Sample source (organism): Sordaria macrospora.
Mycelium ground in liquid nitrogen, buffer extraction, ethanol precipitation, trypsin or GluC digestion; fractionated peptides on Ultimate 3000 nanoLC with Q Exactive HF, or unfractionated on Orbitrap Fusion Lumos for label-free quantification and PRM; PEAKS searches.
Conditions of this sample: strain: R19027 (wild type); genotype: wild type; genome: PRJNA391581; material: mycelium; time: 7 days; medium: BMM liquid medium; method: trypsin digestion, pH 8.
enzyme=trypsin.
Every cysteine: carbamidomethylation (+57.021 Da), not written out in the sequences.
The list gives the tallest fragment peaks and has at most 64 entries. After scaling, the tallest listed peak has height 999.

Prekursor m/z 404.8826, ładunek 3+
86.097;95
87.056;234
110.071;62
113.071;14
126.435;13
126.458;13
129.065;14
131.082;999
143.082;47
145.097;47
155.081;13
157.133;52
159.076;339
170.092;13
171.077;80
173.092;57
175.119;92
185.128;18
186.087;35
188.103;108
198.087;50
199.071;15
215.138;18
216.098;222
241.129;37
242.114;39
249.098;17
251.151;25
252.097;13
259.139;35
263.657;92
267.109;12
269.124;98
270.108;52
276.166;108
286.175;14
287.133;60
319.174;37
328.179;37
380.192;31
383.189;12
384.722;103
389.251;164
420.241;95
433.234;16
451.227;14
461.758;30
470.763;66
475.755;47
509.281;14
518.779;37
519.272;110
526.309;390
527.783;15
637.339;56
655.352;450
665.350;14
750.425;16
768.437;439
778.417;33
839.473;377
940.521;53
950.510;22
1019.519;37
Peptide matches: {"SANTALEHITR": "very strong, 99%"}
Share of listed intensity explained: 91%
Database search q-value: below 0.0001
Measured neutral mass: 1211.626 Da
Peaks accounted for:
86.097	immonium L/I
87.056	immonium N
110.071	immonium H
131.082	a(2)
145.097	internal-TA-CO
155.081	internal-TA-H2O
157.133	internal-AL-CO
159.076	b(2)
173.092	internal-TA
175.119	y(1)
185.128	internal-AL
186.087	internal-AN
188.103	internal-NT-CO
198.087	internal-NT-H2O
215.138	internal-IT
216.098	internal-NT
249.098	internal-EH-H2O
251.151	internal-HI
259.139	y(2)-NH3
263.657	y(4)^2
267.109	internal-EH
269.124	internal-ANT-H2O
276.166	y(2)
286.175	internal-TAL
287.133	internal-ANT
319.174	y(5)-H2O^2
328.179	y(5)^2
380.192	internal-LEH
384.722	y(6)^2
389.251	y(3)
420.241	y(7)^2
451.227	internal-ALEH
461.758	y(8)-H2O^2
470.763	y(8)^2
509.281	y(4)-NH3
518.779	y(9)-H2O^2
519.272	y(9)-NH3^2
526.309	y(4)
527.783	y(9)^2
637.339	y(5)-H2O
655.352	y(5)
750.425	y(6)-H2O
768.437	y(6)
839.473	y(7)
940.521	y(8)